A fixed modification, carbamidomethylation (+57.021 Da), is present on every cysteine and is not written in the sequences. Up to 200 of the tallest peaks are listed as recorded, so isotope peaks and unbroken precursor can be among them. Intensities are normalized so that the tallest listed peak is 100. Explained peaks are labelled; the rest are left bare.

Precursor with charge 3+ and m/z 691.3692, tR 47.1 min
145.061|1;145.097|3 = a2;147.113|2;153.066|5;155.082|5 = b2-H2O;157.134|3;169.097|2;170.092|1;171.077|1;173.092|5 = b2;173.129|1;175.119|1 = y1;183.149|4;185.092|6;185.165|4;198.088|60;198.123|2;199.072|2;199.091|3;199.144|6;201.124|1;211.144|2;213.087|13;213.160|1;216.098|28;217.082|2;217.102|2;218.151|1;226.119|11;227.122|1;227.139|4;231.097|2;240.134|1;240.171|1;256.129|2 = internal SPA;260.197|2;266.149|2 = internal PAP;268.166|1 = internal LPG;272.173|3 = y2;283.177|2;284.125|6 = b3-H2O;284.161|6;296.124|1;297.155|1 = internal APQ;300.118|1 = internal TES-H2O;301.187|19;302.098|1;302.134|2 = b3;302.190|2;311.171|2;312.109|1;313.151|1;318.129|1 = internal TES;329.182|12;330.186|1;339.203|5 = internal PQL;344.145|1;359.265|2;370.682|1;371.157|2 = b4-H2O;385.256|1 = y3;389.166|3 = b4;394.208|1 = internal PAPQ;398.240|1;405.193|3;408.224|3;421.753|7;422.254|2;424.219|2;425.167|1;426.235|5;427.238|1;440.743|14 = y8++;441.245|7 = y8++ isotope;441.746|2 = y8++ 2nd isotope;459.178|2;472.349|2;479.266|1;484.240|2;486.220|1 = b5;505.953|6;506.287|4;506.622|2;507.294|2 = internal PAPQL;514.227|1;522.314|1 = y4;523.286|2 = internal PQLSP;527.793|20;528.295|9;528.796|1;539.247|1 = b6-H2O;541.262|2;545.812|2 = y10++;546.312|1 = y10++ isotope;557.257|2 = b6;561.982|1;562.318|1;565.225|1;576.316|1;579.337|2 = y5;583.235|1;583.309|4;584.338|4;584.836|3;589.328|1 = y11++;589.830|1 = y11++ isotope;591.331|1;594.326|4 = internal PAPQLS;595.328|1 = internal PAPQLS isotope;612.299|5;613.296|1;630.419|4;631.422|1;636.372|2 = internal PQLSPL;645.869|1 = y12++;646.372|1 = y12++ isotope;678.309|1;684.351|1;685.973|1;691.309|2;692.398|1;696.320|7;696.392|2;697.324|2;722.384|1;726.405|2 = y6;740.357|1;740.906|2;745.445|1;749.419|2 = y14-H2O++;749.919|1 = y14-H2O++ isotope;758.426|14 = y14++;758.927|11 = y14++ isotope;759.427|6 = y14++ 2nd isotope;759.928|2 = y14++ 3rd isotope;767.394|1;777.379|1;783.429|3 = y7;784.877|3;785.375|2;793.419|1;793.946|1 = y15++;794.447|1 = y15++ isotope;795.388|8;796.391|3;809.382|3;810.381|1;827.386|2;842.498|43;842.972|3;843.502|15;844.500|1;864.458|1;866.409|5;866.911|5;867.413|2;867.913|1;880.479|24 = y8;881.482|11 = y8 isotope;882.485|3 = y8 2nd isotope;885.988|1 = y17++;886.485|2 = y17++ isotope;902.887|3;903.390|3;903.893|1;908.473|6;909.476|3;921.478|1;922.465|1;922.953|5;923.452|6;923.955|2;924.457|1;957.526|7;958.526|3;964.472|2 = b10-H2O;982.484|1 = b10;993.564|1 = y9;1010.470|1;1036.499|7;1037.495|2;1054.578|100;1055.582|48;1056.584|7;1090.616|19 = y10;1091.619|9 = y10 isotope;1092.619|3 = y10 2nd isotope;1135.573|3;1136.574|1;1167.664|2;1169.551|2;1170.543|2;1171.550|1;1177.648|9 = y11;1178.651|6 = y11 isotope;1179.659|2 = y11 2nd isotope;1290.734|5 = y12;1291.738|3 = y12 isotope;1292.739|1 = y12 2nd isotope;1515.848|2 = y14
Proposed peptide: ATESPAPQLSPLPGFGHLPR, probability 99%
Modified residues: none | Molecular formula: C94H146N26O27 | Mass error: +0.3 ppm | Matched intensity: 26% | Bond coverage: 17 of 19 | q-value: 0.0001 | Taxon: Synechocystis sp. | Order taken from the database: A1-T2, P7-Q8
Likely also present: GSALPDPDSALVLK [z=2] - 145.06 -> b2, 147.11 -> y1, 216.10 -> b3, 260.20 -> y2, 329.18 -> b4, 359.27 -> y3, 426.24 -> b5, 472.35 -> y4, 541.26 -> b6, 630.42 -> y6, 745.45 -> y7, 842.50 -> y8, 957.53 -> y9, 1054.58 -> y10, 1167.66 -> y11

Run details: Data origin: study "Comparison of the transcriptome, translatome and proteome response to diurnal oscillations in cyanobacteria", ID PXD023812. Taxonomy: Synechocystis sp. PCC 6803 substr. GT-I. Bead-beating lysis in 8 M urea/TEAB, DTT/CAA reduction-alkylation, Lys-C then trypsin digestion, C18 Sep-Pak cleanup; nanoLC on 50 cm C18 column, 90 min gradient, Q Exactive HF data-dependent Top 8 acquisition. The proteins underwent trypsin digestion. Setup: Q Exactive HF, HCD.